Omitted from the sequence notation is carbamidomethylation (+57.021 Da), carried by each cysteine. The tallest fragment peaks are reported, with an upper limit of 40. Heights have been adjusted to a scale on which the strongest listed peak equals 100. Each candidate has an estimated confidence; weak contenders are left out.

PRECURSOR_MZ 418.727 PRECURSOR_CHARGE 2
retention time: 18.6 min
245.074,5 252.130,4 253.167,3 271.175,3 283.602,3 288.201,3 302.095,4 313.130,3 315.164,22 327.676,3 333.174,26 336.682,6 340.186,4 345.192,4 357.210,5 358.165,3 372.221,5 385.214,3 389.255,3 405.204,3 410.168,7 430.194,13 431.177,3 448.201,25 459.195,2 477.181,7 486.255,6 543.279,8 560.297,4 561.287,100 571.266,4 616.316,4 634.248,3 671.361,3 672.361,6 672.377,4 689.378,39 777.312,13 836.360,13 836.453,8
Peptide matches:
1. FKLDEGK (99%)
PTMs: none
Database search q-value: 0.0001
Protein match: Electron transfer flavoprotein-ubiquinone oxidoreductase (fzeA, A0A0H3C7Z9)
Protein positions: 204-210
Measured neutral mass: 835.439 Da
Stretches of unproven order: E5-K7
Interpreted peaks:
245.074 internal DE
302.095 internal DEG
315.164 y3-H2O
333.174 y3
336.682 y6-NH3²⁺
345.192 y6²⁺
357.210 internal KLD
389.255 b3
430.194 y4-H2O
431.177 y4-NH3
448.201 y4
486.255 internal KLDE
543.279 y5-H2O
561.287 y5
671.361 y6-H2O
689.378 y6

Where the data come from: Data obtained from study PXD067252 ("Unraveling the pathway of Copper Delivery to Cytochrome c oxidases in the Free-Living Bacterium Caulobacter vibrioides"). The biological material was derived from Caulobacter vibrioides NA1000. Recorded for this sample: strain: NA1000; material: whole cells. Digest: trypsin. The mass spectrometer used for acquisition was timsTOF Pro.